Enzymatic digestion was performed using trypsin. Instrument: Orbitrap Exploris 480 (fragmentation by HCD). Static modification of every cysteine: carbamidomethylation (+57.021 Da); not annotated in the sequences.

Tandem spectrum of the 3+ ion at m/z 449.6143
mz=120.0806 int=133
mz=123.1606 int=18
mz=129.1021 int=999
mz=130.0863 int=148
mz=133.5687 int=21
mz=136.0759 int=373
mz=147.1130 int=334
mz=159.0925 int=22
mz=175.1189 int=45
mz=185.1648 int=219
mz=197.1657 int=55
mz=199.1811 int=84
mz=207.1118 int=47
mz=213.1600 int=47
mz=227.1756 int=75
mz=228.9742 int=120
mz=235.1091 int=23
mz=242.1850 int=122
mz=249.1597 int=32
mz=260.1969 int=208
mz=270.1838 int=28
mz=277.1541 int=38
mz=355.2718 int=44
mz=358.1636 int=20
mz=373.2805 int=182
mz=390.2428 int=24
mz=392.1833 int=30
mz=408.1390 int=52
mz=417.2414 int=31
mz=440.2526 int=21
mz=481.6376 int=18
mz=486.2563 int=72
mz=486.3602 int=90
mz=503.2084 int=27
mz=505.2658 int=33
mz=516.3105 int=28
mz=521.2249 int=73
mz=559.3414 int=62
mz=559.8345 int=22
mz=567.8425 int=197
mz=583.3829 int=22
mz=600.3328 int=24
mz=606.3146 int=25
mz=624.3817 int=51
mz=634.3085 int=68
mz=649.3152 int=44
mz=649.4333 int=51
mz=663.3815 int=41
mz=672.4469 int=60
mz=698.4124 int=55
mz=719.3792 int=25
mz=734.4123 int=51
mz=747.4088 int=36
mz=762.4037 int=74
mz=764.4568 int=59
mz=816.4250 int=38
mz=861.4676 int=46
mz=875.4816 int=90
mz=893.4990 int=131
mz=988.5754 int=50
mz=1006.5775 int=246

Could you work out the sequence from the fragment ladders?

The precursor, m/z 449.6143 with charge state 3+, has neutral mass 1345.821 Da.

y ladder, read from the C-terminal end, beginning with water plus a proton (19.018):
y1 147.1130: +128.0952 = K
y2 260.1969: +113.0839 = L/I
y3 373.2805: +113.0836 = L/I
y4 486.3602: +113.0797 = L/I
y5 649.4333: +163.0731 = Y
y6 764.4568: +115.0235 = D
y7 893.4990: +129.0422 = E
y8 1006.5775: +113.0785 = L/I
Going from the last y ion to the whole peptide (MH+): 340.25 = a stretch of undetermined residues

b ions read from the N-terminal end; the starting point is a proton (1.007):
b2 213.1600: +212.1527 = a gap that could be L/I + V
b(n) 583.3829: +370.2229 = a stretch of undetermined residues
b(n) 698.4124: +115.0295 = D
b(n) 861.4676: +163.0552 = Y

b 213.1600 plus y 1006.5775 differs from the neutral mass plus two protons by 128.10 = K

That gives <212.1527>KLEDYLLLK; these steps do not settle the rest. I and L are not distinguished.

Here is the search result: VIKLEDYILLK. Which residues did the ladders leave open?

Gap 212.1527 -> VI (212.152)
Whole peptide: calculated 1345.822 Da, measured 1345.821.

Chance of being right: 0.99
Ions assigned:
mz,ion
129.1021,y1-H2O
130.0863,y1-NH3
136.0759,immonium Y
147.1130,y1
185.1648,a2
199.1811,IL-CO internal
213.1600,b2
227.1756,IL internal
242.1850,y2-H2O
249.1597,YI-CO internal
260.1969,y2
277.1541,YI internal
355.2718,y3-H2O
358.1636,LED internal
373.2805,y3
392.1833,DYI internal
408.1390,EDY internal
486.2563,KLED internal
486.3602,y4
505.2658,DYIL internal
521.2249,LEDY internal
567.8425,y9^2+
583.3829,b5
624.3817,y10^2+
649.4333,y5
698.4124,b6
764.4568,y6
861.4676,b7
875.4816,y7-H2O
893.4990,y7
988.5754,y8-H2O
1006.5775,y8